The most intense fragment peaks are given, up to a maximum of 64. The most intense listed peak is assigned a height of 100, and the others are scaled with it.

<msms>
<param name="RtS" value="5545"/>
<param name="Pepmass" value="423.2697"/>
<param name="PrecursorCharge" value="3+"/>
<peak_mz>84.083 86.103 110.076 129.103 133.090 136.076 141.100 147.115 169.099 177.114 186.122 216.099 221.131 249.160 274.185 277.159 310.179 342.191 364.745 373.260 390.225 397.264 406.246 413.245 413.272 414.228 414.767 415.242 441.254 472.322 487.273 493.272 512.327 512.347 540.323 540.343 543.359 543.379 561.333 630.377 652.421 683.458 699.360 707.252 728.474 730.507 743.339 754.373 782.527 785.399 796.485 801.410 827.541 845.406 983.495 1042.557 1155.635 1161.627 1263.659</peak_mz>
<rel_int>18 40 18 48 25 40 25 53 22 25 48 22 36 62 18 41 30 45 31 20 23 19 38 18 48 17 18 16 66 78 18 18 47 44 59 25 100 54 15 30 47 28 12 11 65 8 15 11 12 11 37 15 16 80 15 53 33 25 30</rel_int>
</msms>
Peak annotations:
274.185: y2 +VR
373.260: y3 +V
472.322: y4 +V
543.359: y5 +A
728.474: y6 +K[+57.0215]
364.745: y6++
827.541: y7 +V
342.191: b3 +RGQ
441.254: b4 +V
221.131: b4++
540.323: b5 +V
796.485: b7 +K[+57.0215]A
390.225: b7-NH3++
512.327: a5
Best match: RGQVVK[+57.0215]AVVVR
Match confidence: 0.90
PTMs: carbamidomethylation on K6
Formula: C55H102N20O14
Mass error: -0.9 ppm
Species: Helicobacter pylori

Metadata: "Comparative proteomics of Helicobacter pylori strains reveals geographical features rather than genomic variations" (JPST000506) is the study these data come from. Protein cleavage by trypsin.